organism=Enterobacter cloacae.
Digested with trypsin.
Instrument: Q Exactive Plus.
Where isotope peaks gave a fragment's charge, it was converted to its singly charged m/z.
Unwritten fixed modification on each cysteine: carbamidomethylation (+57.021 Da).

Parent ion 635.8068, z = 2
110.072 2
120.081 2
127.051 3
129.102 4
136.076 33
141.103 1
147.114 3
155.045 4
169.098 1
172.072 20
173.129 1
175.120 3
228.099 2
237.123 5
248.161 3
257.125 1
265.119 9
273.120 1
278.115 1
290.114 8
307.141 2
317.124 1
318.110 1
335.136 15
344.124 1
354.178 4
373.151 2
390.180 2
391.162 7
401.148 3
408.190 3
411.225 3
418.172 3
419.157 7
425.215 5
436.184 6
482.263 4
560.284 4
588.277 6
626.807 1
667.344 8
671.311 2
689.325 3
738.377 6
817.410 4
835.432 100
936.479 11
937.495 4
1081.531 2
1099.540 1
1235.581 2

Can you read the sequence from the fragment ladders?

The neutral mass is 1269.599 Da for the 2+ precursor at m/z 635.8068.

Here is the y series, read from the C-terminus and starting from water plus a proton (19.018):
y1 147.114: +128.096 = K
y2 248.161: +101.047 = T
y3 411.225: +163.064 = Y
y4 482.263: +71.038 = A
y6 667.344: +185.081 = a gap that could be A + N, or G + Q
y7 738.377: +71.033 = A
y8 835.432: +97.055 = P
y9 936.479: +101.047 = T
y10 1099.540: +163.061 = Y
Taking the last y ion from MH+ leaves 171.07 = a gap that could be G + N

b fragments, read from the N-terminus, starting with one proton (1.007):
b2 172.072: +171.065 = a gap that could be G + N
b3 335.136: +163.064 = Y
b4 436.184: +101.048 = T

Result: [171.065 Da]YTPA[185.081 Da]AYTK, incomplete where a mass is shown.

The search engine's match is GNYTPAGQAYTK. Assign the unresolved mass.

171.065 Da is GN, whose residues add up to 171.064.
185.081 Da is GQ, whose residues add up to 185.080.
Peptide mass: 1269.599 Da (calculated).

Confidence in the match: 0.99
Fragment assignments: {"835.432": "y8", "136.076": "Imm-Y", "172.072": "b2", "335.136": "b3", "936.479": "y9", "265.119": "internal YT", "667.344": "y6", "419.157": "b4-NH3", "436.184": "b4", "738.377": "y7", "588.277": "internal PAGQAY", "425.215": "internal PAGQA", "237.123": "internal YT-CO", "482.263": "y4", "155.045": "b2-NH3", "354.178": "internal PAGQ", "129.102": "y1-H2O", "411.225": "y3", "147.114": "y1", "248.161": "y2", "418.172": "b4-H2O", "408.190": "a4", "1081.531": "y10-H2O", "307.141": "a3", "141.103": "internal PA-CO", "317.124": "b3-H2O", "626.807": "p-H2O++", "278.115": "internal NY", "318.110": "b3-NH3", "1099.540": "y10", "257.125": "internal AGQ", "169.098": "internal PA"}